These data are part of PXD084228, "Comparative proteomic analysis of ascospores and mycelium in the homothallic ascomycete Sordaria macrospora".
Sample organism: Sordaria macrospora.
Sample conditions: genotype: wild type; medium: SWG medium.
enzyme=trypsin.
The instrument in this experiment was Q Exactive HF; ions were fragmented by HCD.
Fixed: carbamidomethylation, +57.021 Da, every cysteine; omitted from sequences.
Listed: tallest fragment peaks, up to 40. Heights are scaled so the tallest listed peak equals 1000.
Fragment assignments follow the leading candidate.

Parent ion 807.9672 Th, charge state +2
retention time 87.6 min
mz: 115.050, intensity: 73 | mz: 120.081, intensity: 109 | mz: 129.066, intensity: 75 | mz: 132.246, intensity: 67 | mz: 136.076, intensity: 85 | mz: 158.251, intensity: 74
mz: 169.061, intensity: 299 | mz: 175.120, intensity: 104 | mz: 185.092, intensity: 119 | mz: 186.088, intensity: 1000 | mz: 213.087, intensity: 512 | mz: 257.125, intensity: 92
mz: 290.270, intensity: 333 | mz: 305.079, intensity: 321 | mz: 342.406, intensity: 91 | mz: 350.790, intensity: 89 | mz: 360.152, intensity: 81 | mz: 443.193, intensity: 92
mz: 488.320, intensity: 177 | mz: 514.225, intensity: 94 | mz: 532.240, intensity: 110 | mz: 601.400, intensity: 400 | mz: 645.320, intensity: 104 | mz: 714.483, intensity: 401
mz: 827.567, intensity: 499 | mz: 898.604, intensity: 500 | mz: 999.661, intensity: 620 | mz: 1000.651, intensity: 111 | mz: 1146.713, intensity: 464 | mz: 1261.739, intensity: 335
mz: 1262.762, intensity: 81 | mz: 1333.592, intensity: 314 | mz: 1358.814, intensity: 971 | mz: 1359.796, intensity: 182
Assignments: y_1 +R = 175.12, y_4 +TLV = 488.32, y_5 +L = 601.40, y_6 +I = 714.48, y_7 +L = 827.57, y_8 +A = 898.60, y_9 +T = 999.66, y_10 +F = 1146.71, y_11 +D = 1261.74, y_12 +P = 1358.81, b_2 +GQ = 186.09, b_3 +A = 257.13, b_2-NH3 = 169.06, int. PD-CO = 185.09, int. PD = 213.09, int. PDF = 360.15, int. PDFTA = 532.24, int. PDFTAL = 645.32, immonium F = 120.08
Candidates:
1. GQAPDFTALILTLVR, probability 0.99
Precursor error: +3.6 ppm
Explained intensity: 77%
Precursor neutral mass: 1613.920 Da
Order not fixed by the main ion series: G1-Q2, T12-V14